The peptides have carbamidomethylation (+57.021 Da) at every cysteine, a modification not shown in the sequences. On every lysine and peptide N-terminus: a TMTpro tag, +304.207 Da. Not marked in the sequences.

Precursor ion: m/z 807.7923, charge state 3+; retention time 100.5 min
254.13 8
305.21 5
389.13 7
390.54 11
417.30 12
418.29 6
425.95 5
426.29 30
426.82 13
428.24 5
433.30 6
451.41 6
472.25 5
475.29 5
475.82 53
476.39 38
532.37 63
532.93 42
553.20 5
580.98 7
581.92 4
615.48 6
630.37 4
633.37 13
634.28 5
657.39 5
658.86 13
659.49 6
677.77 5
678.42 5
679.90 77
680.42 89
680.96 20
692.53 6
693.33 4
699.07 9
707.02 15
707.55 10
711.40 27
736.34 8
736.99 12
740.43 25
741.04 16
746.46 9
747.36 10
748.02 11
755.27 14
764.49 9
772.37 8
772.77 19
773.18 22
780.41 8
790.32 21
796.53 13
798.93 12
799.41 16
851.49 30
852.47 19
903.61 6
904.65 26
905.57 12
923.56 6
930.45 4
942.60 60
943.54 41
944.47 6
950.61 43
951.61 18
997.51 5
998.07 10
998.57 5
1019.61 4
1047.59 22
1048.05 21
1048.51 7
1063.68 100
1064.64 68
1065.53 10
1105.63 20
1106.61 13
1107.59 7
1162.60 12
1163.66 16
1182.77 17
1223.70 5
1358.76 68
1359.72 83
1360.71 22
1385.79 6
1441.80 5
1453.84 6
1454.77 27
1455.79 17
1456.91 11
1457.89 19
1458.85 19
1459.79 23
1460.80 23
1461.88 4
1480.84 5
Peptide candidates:
#1 INTFAVIPVGYPVGNFGPVR (firm)
Modifications: only the fixed ones; Formula: C109[13C]7H178N26[15N]2O28; Calculated monoisotopic mass: 2420.3541 Da; Cleavages seen: 11 of 19; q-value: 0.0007; Source protein: Nitroreductase (KY5_0736, A0A291Q2R2); Protein positions: 208-227; Termini: one end was not made by the enzyme; Order not fixed by the main ion series: I1-N2, P8-V9, P12-V13, G14-F16, G17-R20
Explained peaks:
428.24,y4
746.46,y7
942.60,y9
1105.63,y10
1162.60,y11
1358.76,y13
679.90,y13 2+
736.34,y14 2+
532.37,b2
633.37,b3
780.41,b4
851.49,b5
426.29,b5 2+
950.61,b6
475.82,b6 2+
1063.68,b7
658.86,b10 2+
740.43,b11 2+
997.51,b16 2+
1454.77,y14-NH3
615.48,b3-H2O
634.28,b3 isotope
852.47,b5 isotope
943.54,y9 isotope
951.61,b6 isotope
1064.64,b7 isotope
1106.61,y10 isotope
1455.79,y14-NH3 isotope

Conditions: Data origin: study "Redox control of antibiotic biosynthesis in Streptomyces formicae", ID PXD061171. In terms of species, the sample is from Streptomyces formicae. Recorded for this sample: material: whole-cell biomass; medium: SFM agar; time: 5 days growth. Digested with trypsin. Fragmentation was carried out by CID, with Orbitrap Eclipse as the instrument. The fragment scans are low resolution (about ±0.5 m/z).